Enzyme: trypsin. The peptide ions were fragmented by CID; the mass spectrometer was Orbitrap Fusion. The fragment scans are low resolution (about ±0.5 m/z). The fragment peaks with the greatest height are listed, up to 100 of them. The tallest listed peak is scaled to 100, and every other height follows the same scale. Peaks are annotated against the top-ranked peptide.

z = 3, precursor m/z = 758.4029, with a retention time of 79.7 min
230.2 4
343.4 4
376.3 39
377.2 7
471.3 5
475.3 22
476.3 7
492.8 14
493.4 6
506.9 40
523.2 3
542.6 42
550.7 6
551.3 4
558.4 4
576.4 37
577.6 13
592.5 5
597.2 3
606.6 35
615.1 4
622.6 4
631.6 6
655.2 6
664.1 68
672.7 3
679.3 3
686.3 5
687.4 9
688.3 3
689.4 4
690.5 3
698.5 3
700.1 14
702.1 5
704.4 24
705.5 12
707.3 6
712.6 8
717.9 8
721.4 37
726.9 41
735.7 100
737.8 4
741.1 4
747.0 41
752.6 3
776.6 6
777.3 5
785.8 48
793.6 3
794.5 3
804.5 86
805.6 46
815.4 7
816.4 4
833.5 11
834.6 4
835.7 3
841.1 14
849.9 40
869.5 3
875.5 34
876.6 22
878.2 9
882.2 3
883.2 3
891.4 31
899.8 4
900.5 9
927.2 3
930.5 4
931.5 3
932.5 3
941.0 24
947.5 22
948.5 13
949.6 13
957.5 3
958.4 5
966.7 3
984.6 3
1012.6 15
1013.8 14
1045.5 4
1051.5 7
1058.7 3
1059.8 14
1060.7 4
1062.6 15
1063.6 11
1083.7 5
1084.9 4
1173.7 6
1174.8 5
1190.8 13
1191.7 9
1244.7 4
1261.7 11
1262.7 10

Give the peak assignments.
343.4 -> b1 | 376.3 -> y1 | 377.2 -> y1 13C | 471.3 -> b2 | 475.3 -> y2 | 476.3 -> y2 13C | 506.9 -> b7^2 | 542.6 -> b8^2 | 558.4 -> y3-H2O | 576.4 -> y3 | 606.6 -> b9^2 | 664.1 -> b10^2 | 687.4 -> y4-NH3 | 688.3 -> y4-NH3 13C | 689.4 -> b4 | 700.1 -> y10^2 | 704.4 -> y4 | 705.5 -> y4 13C | 721.4 -> b11^2 | 735.7 -> y11^2 | 785.8 -> b12^2 | 804.5 -> b5 | 805.6 -> b5 13C | 833.5 -> y5 | 834.6 -> y5 13C | 849.9 -> b13^2 | 875.5 -> b6 | 876.6 -> b6 13C | 947.5 -> y6 | 948.5 -> y6 13C | 1012.6 -> b7 | 1045.5 -> y7-NH3 | 1062.6 -> y7 | 1063.6 -> y7 13C | 1083.7 -> b8 | 1190.8 -> y8 | 1191.7 -> y8 13C | 1261.7 -> y9 | 1262.7 -> y9 13C

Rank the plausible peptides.
[TMT6plex]-LQAFDAHAQDNEQTVK[TMT6plex]
Confidence: 99%

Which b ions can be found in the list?
b1, b2, b4, b5, b6, b7, b8, b9, b10, b11, b12 and b13.